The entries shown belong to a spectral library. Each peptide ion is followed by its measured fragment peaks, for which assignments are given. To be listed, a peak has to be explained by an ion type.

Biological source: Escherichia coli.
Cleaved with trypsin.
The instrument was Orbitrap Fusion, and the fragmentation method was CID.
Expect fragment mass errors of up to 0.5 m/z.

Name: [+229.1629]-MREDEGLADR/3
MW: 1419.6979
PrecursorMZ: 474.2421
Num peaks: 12
175.10 13 y1
259.07 2 b2 2+
381.23 65 b4 2+
445.81 12 b5 2+
465.28 16 b6-H2O 2+
468.32 10 precursor-H2O 3+
566.20 7 b8 2+
623.85 100 b9 2+
642.30 3 y6-H2O
660.26 19 y6
661.38 6 y6 13C
930.32 2 b6-NH3
ID confidence: 99%

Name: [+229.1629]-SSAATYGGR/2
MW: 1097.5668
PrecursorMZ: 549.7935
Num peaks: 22
158.05 5 y1-NH3
175.15 7 y1
215.09 5 y2-NH3
272.10 13 y3-NH3
317.20 13 b1
376.32 4 a2
404.22 11 b2
435.17 13 y4-NH3
452.09 7 y4
475.17 26 b3
540.86 100 precursor-H2O 2+
624.25 14 y6
629.26 13 b5-H2O
647.34 48 b5
695.25 14 y7
782.34 39 y8
792.34 18 b6-H2O
810.36 32 b6
867.41 28 b7
896.44 5 a8
924.41 43 b8
925.47 6 b8 13C
ID confidence: 99%

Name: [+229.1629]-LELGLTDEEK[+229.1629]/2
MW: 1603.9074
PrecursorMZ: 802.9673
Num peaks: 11
376.28 79 y1
472.28 71 b2
505.29 42 y2
634.28 95 y3
642.35 44 b4
749.37 61 y4
850.41 48 y5
856.42 39 b6
963.42 42 y6
971.50 100 b7
1020.44 46 y7
ID confidence: 99%

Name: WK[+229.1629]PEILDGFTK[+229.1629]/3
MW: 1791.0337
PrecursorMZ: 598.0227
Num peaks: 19
376.25 41 y1
442.26 67 b5 2+
477.25 78 y2
478.43 13 y2 13C
498.88 67 b6 2+
544.28 49 b2
556.20 48 b7 2+
584.72 19 b8 2+
615.84 18 y9-H2O 2+
624.76 100 y9 2+
649.42 27 b9-H2O 2+
658.38 87 b9 2+
681.42 56 y4
699.83 14 b10-H2O 2+
708.88 42 b10 2+
753.39 27 b4-NH3
796.32 40 y5
883.45 13 b5
909.48 19 y6
ID confidence: 98%

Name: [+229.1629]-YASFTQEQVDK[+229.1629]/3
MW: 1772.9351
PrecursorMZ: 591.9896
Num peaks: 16
359.71 4 y4 2+
376.30 16 y1
377.27 3 y1 13C
400.45 2 b5 2+
424.47 3 y5 2+
491.31 46 y2
492.38 15 y2 13C
529.01 22 b7 2+
642.64 100 b9 2+
698.40 5 b4
718.38 3 y4
799.39 5 b5
800.40 3 b5 13C
927.44 8 b6
928.42 5 b6 13C
1056.43 2 b7
ID confidence: 99%